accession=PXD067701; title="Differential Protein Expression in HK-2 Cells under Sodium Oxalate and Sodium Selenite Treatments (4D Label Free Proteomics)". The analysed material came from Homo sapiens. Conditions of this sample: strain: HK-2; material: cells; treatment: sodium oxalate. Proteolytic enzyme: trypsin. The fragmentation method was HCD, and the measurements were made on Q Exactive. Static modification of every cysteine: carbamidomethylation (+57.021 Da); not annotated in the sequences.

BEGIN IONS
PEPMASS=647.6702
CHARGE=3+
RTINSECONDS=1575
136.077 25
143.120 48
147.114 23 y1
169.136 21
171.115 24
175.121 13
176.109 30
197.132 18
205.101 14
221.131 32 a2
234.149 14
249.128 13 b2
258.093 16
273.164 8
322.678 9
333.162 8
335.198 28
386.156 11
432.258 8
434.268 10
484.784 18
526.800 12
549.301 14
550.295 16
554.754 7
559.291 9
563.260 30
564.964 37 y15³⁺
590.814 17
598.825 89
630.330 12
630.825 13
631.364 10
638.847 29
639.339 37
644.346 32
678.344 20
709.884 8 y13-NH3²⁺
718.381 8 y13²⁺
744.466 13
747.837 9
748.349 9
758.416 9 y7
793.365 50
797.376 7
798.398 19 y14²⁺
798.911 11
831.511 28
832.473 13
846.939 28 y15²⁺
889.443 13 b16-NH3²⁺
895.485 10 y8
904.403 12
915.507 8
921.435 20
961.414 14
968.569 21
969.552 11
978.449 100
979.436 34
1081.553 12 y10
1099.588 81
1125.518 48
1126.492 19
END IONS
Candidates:
#1 FTPCQLLADHANSPNKK (0.70)
#2 other (0.30)